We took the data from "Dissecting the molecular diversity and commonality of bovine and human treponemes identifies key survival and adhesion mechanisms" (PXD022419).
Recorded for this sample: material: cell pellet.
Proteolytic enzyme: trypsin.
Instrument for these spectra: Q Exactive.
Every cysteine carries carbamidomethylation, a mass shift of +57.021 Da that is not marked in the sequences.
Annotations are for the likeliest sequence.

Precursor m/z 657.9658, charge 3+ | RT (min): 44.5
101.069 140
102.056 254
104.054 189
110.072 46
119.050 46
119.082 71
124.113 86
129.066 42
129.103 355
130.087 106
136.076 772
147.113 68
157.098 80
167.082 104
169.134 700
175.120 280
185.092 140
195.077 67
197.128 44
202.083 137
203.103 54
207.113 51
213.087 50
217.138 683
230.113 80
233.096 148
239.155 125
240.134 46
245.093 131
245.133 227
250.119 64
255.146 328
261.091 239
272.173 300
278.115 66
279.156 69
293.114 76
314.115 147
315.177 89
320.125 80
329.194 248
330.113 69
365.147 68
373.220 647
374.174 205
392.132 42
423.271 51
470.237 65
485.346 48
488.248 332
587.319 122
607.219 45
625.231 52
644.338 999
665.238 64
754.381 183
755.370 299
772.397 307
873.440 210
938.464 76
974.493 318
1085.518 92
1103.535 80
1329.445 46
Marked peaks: 175.12 [y1 +R], 272.17 [y2 +P], 373.22 [y3 +T], 488.25 [y4 +D], 587.32 [y5 +V], 644.34 [y6 +G], 772.40 [y7 +Q], 873.44 [y8 +T], 974.49 [y9 +T], 1103.54 [y10 +E], 245.13 [b2 +IM], 374.17 [b3 +E], 255.15 [y2-NH3], 470.24 [y4-H2O], 754.38 [y7-H2O], 755.37 [y7-NH3], 1085.52 [y10-H2O], 217.14 [a2], 129.10 [int(GV-CO)], 157.10 [int(GV)], 185.09 [int(TT-H2O)], 202.08 [int(SN)], 203.10 [int(TT)], 230.11 [int(TQ)], 233.10 [int(ME-CO)], 250.12 [int(NY-CO)], 261.09 [int(ME)], 278.12 [int(NY)], 293.11 [int(YE)], 365.15 [int(SNY)], 392.13 [int(MEM)], 102.06 [imm(E)], 104.05 [imm(M)], 136.08 [imm(Y)]
Putative peptide: IMEMSNYETTQGVDTPR
Certainty: near certain
Modifications: none | Formula: C81H130N22O31S2 | Monoisotopic mass: 1970.8714 Da | Bond coverage: 12 of 16 | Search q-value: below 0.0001 | Observed mass: 1970.876 Da | Residues the ladder does not order: I1-M2, M4-Y7